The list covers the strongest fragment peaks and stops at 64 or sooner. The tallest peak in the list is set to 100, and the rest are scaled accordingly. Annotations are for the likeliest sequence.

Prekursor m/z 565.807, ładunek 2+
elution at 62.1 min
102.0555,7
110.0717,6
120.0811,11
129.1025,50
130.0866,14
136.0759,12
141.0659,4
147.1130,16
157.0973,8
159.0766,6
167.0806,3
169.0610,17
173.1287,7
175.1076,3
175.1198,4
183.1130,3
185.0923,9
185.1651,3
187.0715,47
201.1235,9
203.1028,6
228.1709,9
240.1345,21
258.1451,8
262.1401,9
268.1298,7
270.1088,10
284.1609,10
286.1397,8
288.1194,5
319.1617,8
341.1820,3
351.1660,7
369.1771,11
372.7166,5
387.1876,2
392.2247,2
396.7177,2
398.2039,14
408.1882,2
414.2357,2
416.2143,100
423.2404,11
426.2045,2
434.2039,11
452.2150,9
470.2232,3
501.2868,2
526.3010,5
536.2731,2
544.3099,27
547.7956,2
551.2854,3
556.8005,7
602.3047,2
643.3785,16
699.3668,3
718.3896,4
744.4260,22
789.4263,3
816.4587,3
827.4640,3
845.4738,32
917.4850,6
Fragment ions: 147.1130 y1 +K; 262.1401 y2 +D; 319.1617 y3 +G; 416.2143 y4 +P; 544.3099 y5 +K; 643.3785 y6 +V; 744.4260 y7 +T; 372.7166 y7++; 845.4738 y8 +T; 423.2404 y8++; 501.2868 y10++ +GV; 187.0715 b2 +EG; 286.1397 b3 +V; 387.1876 b4 +T; 129.1025 y1-H2O; 130.0866 y1-NH3; 398.2039 y4-H2O; 526.3010 y5-H2O; 827.4640 y8-H2O; 414.2357 y8-H2O++; 169.0610 b2-H2O; 268.1298 b3-H2O; 369.1771 b4-H2O; 470.2232 b5-H2O; 102.0555 a1; 159.0766 a2; 258.1451 a3; 556.8005 parent-H2O++; 157.0973 int(GV); 173.1287 int(VT-CO); 175.1076 int(TT-CO); 183.1130 int(VT-H2O); 185.0923 int(TT-H2O); 201.1235 int(VT); 203.1028 int(TT); 228.1709 int(VK); 270.1088 int(PGD)
Candidates, best first:
- EGVTTVKPGDK (prob. 0.99)
Molecular formula: C48H83N13O18 | Calculated mass: 1129.5979 Da | Matched intensity: 78% | Observed mass: 1129.599 Da | Stretches of unproven order: none

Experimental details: Sample species: Homo sapiens. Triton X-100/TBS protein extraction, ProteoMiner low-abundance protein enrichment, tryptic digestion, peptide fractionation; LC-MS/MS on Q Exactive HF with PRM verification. Conditions of this sample: material: liver tissue; method: LC-MS/MS, Q Exactive HF. Dissociation method: HCD.